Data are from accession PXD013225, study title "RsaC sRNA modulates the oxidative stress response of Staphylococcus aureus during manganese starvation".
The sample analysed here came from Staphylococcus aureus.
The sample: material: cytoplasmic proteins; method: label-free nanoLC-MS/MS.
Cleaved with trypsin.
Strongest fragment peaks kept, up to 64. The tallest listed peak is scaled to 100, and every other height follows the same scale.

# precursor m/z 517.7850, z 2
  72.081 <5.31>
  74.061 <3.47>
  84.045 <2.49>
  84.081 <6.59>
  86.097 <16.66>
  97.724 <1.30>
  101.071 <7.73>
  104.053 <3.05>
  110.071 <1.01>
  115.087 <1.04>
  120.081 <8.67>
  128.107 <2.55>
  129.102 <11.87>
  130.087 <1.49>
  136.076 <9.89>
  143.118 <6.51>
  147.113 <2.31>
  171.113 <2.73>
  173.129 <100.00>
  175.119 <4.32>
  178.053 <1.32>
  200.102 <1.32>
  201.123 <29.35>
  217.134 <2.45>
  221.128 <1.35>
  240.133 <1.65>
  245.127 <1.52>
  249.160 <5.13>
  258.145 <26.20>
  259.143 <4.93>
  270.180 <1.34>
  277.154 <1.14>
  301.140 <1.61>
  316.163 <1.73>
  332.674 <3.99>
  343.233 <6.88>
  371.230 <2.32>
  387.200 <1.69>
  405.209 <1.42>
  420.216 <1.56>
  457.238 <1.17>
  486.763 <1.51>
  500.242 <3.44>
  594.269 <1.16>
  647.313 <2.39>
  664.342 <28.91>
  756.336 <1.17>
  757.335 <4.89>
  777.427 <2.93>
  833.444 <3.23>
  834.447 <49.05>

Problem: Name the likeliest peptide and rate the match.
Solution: {"TVGIFPTGSR": "near certain"}

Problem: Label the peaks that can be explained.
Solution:
175.12  y1
420.22  y4
259.14  y5++
664.34  y6
332.67  y6++
777.43  y7
834.45  y8
201.12  b2
258.15  b3
371.23  b4
245.13  y2-NH3
500.24  y5-NH3
647.31  y6-NH3
240.13  b3-H2O
74.06  a1
173.13  a2
343.23  a4
143.12  internal GI-CO
171.11  internal GI
270.18  internal VGI
72.08  V immonium
86.10  L/I immonium
120.08  F immonium

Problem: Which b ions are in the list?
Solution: b2, b3 and b4.

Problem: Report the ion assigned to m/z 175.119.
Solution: The peak at m/z 175.119 is y1: the last residue (R), charge 1+.